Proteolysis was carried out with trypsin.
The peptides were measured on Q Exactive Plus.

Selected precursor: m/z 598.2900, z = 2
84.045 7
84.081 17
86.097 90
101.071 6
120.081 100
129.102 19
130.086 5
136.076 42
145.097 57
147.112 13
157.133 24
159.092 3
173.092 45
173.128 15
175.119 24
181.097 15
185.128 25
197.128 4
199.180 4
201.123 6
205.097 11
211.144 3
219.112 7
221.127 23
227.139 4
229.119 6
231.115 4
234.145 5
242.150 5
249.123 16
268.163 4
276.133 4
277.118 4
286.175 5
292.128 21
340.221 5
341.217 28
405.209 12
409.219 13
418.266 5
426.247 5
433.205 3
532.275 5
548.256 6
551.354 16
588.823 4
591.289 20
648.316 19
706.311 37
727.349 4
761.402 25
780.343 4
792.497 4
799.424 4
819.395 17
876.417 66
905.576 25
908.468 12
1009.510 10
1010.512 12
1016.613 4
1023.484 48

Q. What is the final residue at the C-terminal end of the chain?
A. R, that is, arginine.

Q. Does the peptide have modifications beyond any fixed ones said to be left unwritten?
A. No, nothing to report.

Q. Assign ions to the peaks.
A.
175.119: y1
405.209: y3
591.289: y4
706.311: y5
819.395: y6
876.417: y7
1023.484: y8
173.092: b2
145.097: a2
201.123: int. LD-CO
205.097: int. FG
219.112: int. AF
229.119: int. LD
276.133: int. AFG
433.205: int. FGLD
84.045: immonium E-H2O
86.097: immonium L/I
120.081: immonium F
159.092: immonium W

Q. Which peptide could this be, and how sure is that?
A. TAFGLDWTER
Reliability: confident
Likely also present: LATFIDDLASK, 2+, precursor 597.33. Ions: y1 147.112, b2 185.128, y2 234.145, b3 286.175, y4 418.266, y6 648.316, y7 761.402, y8 908.468